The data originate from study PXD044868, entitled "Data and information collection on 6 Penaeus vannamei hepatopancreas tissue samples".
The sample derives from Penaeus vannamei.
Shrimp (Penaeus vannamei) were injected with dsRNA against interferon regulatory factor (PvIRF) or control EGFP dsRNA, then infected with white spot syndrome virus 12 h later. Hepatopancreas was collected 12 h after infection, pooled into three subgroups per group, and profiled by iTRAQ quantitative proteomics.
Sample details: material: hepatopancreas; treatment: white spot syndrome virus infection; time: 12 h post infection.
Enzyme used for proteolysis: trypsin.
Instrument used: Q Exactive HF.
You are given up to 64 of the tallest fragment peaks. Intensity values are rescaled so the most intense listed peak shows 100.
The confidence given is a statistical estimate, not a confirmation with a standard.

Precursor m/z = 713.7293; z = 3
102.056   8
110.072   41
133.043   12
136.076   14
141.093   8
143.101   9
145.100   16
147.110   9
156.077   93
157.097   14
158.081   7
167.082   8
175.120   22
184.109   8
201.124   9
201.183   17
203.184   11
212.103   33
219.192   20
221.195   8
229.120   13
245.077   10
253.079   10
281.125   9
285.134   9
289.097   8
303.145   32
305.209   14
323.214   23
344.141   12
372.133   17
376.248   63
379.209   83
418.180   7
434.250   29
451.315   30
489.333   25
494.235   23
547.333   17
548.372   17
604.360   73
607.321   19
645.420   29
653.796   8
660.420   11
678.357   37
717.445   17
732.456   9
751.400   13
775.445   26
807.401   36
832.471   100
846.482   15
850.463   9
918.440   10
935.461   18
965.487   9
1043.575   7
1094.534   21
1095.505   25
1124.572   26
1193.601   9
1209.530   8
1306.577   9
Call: [iTRAQ8plex]-EM[Oxidation]GLVDEVLTSPPK[iTRAQ8plex]
Match confidence: strong, 90%
Modified residues: an iTRAQ 8-plex tag on the N-terminus, oxidation on M2 and an iTRAQ 8-plex tag on K14; Calculated monoisotopic mass: 2138.1754 Da; Precursor mass error: -4.4 ppm; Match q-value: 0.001; Organism: Penaeus vannamei
Peaks accounted for: 102.056 imm(E), 305.209 tag ion, 323.214 y3++, 434.250 b1, 451.315 y1, 548.372 y2, 645.420 y3, 732.456 y4, 751.400 b4, 850.463 b5, 965.487 b6, 1094.534 b7, 1193.601 b8